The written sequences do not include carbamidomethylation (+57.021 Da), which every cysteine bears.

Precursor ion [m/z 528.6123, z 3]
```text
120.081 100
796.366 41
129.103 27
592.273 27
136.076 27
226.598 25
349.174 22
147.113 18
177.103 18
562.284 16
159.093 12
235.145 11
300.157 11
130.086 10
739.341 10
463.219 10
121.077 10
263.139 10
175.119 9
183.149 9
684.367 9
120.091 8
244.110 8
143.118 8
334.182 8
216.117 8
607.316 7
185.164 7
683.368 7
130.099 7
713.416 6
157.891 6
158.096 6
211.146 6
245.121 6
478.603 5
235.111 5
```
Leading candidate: VYALDLLGFGWSDK
Match confidence: very strong, 99%
PTMs: none
Molecular formula: C76H110N16O21
Calculated mass: 1582.8031 Da
Bonds covered: 8 of 13
Stretches of unproven order: V1-Y2, L4-D5, G10-W11, S12-D13
Matched peaks:
y1 147.113
y3 349.174
y5 592.273
y6 739.341
y7 796.366
b2 263.139
b3 334.182
b5 562.284
y1-H2O 129.103
y1-NH3 130.086
a2 235.145
internal-GW 244.110
internal-ALD 300.157
internal-YALD 463.219
immonium F 120.081
immonium Y 136.076
immonium W 159.093

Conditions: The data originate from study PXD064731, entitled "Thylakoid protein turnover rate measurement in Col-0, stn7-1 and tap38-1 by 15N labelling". The sample was sourced from Arabidopsis thaliana. Protein cleavage by trypsin. How were the spectra acquired? On Orbitrap Exploris 240, using HCD.